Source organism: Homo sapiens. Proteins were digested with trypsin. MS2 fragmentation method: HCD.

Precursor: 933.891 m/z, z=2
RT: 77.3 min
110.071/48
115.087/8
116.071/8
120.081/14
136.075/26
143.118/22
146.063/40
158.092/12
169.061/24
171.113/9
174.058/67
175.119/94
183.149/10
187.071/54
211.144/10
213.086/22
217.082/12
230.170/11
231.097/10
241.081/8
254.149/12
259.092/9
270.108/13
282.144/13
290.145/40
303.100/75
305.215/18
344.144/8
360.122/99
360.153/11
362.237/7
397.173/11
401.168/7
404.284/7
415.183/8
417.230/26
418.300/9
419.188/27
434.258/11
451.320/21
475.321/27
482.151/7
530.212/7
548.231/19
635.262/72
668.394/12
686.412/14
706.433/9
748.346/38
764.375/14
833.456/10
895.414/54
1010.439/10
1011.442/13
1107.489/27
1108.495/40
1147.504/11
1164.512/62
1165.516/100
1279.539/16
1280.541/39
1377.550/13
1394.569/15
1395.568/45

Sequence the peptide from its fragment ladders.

The precursor ion at m/z 933.891 carries charge 2+, so its neutral mass is 1865.767 Da.

y series, read from the C-terminus, starting from water plus a proton (19.018):
y1 175.119: +156.101 = R
y2 290.145: +115.026 = D
y3 419.188: +129.043 = E
y4 548.231: +129.043 = E
y5 635.262: +87.031 = S
y6 748.346: +113.084 = L/I
y7 895.414: +147.068 = F
y8 1010.439: +115.025 = D
y9 1107.489: +97.050 = P
y10 1164.512: +57.023 = G
y11 1279.539: +115.027 = D
y12 1394.569: +115.030 = D
Taking the last y ion from MH+ leaves 472.21 = a gap that this step does not resolve

The b series is read from the N-terminus and starts from a proton (1.007):
b1 174.058: +173.051 = M with the terminal +42.01
b2 303.100: +129.042 = E
b3 360.122: +57.022 = G

b 360.122 plus y 1394.569 differs from the neutral mass plus two protons by 113.09 = L/I

The sequence assigned to this spectrum is [Acetyl]-MEGLDDGPDFLSEEDR, and its computed mass is 1865.763 Da. Note that the steps do not separate L from I.

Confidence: very high, 99%
Matched peaks:
120.081: Imm-F
143.118: GL-CO internal
146.063: a1
158.092: y1-NH3
169.061: EG-H2O internal
171.113: GL internal
174.058: b1
175.119: y1
187.071: EG internal
213.086: PD internal
217.082: SE internal
231.097: EE-CO internal
241.081: EE-H2O internal
259.092: EE internal
270.108: DGP internal
290.145: y2
303.100: b2
344.144: LDD internal
360.122: b3
360.153: PDF internal
401.168: GLDD internal
415.183: EGLD internal
419.188: y3
548.231: y4
635.262: y5
748.346: y6
895.414: y7
1010.439: y8
1107.489: y9
1164.512: y10
1279.539: y11
1377.550: y12-NH3
1394.569: y12